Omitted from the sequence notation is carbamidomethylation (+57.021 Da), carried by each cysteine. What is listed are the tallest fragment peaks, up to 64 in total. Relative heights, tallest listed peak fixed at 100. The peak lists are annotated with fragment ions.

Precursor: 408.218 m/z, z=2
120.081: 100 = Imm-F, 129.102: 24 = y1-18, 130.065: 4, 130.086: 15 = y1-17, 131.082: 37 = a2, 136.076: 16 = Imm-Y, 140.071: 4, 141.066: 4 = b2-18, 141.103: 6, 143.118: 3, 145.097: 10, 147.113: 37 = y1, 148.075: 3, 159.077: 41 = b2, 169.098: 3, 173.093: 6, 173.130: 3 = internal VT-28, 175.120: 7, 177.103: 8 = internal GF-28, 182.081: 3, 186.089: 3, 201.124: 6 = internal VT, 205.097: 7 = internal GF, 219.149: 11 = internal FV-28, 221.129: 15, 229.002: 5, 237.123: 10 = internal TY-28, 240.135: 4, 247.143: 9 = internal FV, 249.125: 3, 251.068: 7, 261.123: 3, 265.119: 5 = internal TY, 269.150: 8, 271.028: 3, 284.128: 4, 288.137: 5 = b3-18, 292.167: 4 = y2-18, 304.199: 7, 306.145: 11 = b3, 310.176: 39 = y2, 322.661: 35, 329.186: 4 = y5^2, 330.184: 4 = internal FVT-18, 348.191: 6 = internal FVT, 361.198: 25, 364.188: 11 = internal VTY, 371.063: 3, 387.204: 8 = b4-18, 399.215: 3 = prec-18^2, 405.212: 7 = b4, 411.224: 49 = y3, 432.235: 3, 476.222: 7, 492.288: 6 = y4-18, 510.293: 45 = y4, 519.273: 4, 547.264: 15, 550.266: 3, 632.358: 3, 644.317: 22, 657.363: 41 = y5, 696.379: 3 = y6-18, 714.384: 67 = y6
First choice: TGFVTYK (confidence 0.99)
PTMs: none
Intensity explained: 74%
Cleavages seen: 6 of 6
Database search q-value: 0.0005
Neutral mass: 814.421 Da
Specificity: one end was not made by the enzyme

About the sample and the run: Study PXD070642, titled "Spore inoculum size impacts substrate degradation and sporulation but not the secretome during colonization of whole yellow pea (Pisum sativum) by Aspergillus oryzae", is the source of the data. Species in the dataset: Lathyrus oleraceus and Aspergillus oryzae RIB40. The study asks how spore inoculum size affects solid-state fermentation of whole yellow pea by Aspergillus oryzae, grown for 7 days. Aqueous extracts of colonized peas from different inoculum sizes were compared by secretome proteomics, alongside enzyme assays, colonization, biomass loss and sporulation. Experimental condition: material: aqueous extract of colonized pea; time: 7 days; medium: whole yellow pea (solid-state fermentation). enzyme=trypsin. The experiment used Orbitrap Exploris 480 as its mass spectrometer.